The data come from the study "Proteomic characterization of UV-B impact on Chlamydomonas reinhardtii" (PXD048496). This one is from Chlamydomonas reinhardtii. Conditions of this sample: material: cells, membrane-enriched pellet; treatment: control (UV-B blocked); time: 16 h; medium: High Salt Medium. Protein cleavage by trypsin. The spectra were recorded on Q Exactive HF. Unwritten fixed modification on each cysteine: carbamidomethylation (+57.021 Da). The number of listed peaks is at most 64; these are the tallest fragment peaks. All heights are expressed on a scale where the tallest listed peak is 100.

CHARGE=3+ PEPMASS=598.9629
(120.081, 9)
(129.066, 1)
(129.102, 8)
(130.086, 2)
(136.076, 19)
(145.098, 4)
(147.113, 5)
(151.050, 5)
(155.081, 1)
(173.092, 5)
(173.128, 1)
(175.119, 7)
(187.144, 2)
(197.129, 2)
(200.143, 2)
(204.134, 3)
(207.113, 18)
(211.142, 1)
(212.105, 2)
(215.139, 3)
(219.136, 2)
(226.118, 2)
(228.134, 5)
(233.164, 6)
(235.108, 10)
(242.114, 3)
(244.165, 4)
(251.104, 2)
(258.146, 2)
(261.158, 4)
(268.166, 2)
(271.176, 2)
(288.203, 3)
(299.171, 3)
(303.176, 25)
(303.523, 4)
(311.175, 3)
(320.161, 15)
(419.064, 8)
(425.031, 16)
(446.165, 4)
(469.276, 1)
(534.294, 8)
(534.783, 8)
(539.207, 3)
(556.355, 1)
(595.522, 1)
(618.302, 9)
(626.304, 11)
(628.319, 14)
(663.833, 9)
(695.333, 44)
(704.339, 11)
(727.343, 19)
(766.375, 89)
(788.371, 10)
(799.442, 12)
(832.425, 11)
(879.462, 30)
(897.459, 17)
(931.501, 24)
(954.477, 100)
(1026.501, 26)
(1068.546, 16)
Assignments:
- y(1), 175.119
- y(2), 303.176
- y(5), 626.304
- y(6), 727.343
- y(8), 897.459
- y(9), 954.477
- y(12)^2+, 628.319
- y(13)^2+, 663.833
- b(2), 235.108
- b(11), 1068.546
- a(2), 207.113
- int LGG, 228.134
- Y immonium, 136.076
Best hit: AYYAASTLGGLTHADQR
ID confidence: 0.99
Monoisotopic mass: 1793.8697 Da
Error: -1.6 ppm
Share of listed intensity explained: 39%
Source protein: ABC transporter domain-containing protein (CHLRE_15g637761v5, A0A2K3CWL4)
Protein positions: 186-202
Order not fixed by the main ion series: A1-Y2, Y3-A4, S6-L8, G10-L11, H13-D15
Likely co-fragmented peptide: TAFIAGYGDVGK (2+, m/z 599.81): y(1) 147.113, b(2) 173.092, y(2) 204.134, b(3) 320.161, y(7) 695.333, y(8) 766.375, y(9) 879.462